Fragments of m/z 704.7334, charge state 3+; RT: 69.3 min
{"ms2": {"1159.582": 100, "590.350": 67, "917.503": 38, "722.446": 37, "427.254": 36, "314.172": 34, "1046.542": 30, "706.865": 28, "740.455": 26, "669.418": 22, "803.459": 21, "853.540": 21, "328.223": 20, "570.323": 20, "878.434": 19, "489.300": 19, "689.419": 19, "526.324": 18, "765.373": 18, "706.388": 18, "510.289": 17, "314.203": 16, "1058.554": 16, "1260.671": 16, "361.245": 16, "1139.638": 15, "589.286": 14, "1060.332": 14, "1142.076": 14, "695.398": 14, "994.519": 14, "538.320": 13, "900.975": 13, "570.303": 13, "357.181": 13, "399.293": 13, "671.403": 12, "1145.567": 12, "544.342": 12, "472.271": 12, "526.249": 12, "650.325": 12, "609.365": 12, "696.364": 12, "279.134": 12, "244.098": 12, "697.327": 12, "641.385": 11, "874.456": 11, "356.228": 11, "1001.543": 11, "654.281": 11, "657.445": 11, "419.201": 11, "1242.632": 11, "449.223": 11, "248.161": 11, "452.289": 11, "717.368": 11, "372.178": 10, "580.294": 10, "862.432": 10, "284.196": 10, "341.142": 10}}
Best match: ALELVTLLVNENNVTQLTK (confident, 99%)
Elemental formula: C93H162N24O31 | Calculated monoisotopic mass: 2111.1838 Da | Mass error: -2.6 ppm | Bonds covered: 13 of 18 | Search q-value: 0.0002
Ions assigned:
y5 590.350
y8 917.503
b7-18 722.446
b4 427.254
b3 314.172
y9 1046.542
b7 740.455
y7 803.459
b8 853.540
int. TLL 328.223
y4 489.300
y6 689.419
b5 526.324
y3 361.245
y6-18 671.403
y4-17 472.271
b6-18 609.365
y11-17 1242.632
y2 248.161

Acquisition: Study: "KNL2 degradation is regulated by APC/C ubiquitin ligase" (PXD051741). The sample under study is from Arabidopsis thaliana. Cleavage enzyme: trypsin. MS used: maXis.